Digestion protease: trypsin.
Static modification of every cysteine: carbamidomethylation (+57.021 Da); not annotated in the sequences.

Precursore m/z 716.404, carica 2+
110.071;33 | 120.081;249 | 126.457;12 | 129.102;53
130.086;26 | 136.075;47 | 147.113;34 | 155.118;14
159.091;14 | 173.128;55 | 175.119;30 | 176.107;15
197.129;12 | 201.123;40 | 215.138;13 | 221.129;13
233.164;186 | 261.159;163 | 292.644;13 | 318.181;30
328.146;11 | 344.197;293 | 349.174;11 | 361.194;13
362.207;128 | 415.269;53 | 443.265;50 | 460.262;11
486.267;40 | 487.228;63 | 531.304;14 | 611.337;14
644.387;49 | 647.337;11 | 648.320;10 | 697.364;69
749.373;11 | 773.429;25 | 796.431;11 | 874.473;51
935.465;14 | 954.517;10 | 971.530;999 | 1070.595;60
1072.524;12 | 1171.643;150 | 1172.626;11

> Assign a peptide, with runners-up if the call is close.
FLTVPTELAVWR (confidence 99%)

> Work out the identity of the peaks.
Imm-F (120.081), Imm-W (159.091), int. TV-CO (173.128), y1 (175.119), int. VP (197.129), int. TV (201.123), int. LT (215.138), a2 (233.164), b2 (261.159), b3-H2O (344.197), y2 (361.194), b3 (362.207), b4-H2O (443.265), y3 (460.262), y8++ (486.267), y4 (531.304), int. PTELAV (611.337), y5 (644.387), y6 (773.429), y7 (874.473), b9-H2O (954.517), y8 (971.530), y9 (1070.595), y10 (1171.643)

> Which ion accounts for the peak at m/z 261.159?
m/z 261.159: b2, the first 2 residues (FL), charge 1+.

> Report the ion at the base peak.
m/z 971.530 = y8; the last 8 residues (PTELAVWR), charge 1+.